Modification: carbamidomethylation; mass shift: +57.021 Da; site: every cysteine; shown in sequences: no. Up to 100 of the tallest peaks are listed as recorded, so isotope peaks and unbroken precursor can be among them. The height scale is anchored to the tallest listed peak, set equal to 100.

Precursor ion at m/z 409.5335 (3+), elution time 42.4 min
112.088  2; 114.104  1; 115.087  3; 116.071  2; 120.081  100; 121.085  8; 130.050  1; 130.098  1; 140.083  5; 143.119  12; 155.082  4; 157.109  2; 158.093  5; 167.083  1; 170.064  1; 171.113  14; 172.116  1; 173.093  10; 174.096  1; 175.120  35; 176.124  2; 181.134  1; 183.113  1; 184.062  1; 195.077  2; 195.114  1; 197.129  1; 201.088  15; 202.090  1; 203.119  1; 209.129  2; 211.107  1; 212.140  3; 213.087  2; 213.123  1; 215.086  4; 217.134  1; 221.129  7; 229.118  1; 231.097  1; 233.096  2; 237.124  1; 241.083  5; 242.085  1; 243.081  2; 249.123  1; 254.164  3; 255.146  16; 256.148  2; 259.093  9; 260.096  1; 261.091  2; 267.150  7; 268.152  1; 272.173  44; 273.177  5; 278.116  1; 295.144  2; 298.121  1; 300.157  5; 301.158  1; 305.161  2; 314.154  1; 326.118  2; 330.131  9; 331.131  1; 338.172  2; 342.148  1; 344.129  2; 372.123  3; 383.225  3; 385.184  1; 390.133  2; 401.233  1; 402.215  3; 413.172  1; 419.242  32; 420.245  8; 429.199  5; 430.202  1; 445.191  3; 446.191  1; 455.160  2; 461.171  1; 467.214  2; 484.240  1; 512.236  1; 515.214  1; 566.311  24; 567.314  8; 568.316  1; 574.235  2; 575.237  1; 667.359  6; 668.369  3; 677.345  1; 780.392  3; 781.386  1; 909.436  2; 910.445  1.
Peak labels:
175.120 → y1 +R
272.173 → y2 +P
419.242 → y3 +F
566.311 → y4 +F
667.359 → y5 +T
171.113 → b2 +VA
300.157 → b3 +E
429.199 → b4 +E
157.109 → y1-H2O
158.093 → y1-NH3
254.164 → y2-H2O
255.146 → y2-NH3
401.233 → y3-H2O
402.215 → y3-NH3
780.392 → y6-H2O
909.436 → y7-H2O
143.119 → a2
173.093 → int AE-CO
201.088 → int AE
215.086 → int MT-H2O
221.129 → int TF-CO
231.097 → int EE-CO
233.096 → int MT
241.083 → int EE-H2O
243.081 → int EM-H2O
249.123 → int TF
259.093 → int EE
261.091 → int EM
267.150 → int FF-CO
295.144 → int FF
330.131 → int AEE
372.123 → int EEM-H2O
390.133 → int EEM
461.171 → int AEEM
112.088 → Imm-R-NH3
120.081 → Imm-F
121.085 → Imm-F iso1
172.116 → b2 iso1
174.096 → int AE-CO iso1
176.124 → y1 iso1
202.090 → int AE iso1
242.085 → int EE-H2O iso1
256.148 → y2-NH3 iso1
260.096 → int EE iso1
268.152 → int FF-CO iso1
273.177 → y2 iso1
301.158 → b3 iso1
331.131 → int AEE iso1
420.245 → y3 iso1
430.202 → b4 iso1
567.314 → y4 iso1
568.316 → y4 iso2
910.445 → y7-H2O iso1
Match: VAEEMTFFPR [almost certain, 99%]
Mods: none; Monoisotopic mass: 1225.5801 Da; Precursor mass error: -1.2 ppm; Protein: Torsin-1B (TOR1B, O14657); Residues: 307-316; Protein's organism: Homo sapiens

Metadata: The origin of the sample is Homo sapiens. Proteolytic enzyme: trypsin. For these spectra the fragmentation method was HCD.